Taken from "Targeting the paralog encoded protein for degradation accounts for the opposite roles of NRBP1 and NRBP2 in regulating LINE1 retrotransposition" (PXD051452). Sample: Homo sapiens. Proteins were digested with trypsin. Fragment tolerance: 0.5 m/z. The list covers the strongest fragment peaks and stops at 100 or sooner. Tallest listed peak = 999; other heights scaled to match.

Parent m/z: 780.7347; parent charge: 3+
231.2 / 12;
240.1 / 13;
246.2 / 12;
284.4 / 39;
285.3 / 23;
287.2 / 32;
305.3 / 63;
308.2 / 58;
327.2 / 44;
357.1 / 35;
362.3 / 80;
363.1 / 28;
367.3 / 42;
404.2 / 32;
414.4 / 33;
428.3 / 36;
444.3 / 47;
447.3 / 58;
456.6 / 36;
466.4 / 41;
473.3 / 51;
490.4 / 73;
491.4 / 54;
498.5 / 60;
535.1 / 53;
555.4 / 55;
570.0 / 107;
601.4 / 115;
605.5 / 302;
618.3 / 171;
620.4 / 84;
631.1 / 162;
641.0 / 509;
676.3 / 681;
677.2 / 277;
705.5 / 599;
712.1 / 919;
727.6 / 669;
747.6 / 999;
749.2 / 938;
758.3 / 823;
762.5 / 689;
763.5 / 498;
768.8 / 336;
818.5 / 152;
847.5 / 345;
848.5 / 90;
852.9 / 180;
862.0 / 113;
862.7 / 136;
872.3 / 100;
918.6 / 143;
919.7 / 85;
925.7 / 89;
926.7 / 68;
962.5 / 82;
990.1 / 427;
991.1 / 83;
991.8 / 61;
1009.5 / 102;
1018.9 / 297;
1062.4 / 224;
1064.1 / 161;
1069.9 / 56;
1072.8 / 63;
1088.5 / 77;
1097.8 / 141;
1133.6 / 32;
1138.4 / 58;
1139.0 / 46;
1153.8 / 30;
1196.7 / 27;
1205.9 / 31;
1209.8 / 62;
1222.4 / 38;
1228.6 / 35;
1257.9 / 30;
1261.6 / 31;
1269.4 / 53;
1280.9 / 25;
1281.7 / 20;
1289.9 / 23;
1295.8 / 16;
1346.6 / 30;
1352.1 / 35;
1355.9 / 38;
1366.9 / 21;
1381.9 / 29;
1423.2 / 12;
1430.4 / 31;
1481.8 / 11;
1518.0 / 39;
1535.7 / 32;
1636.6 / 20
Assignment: no reliable match
Precursor neutral mass: 2339.182 Da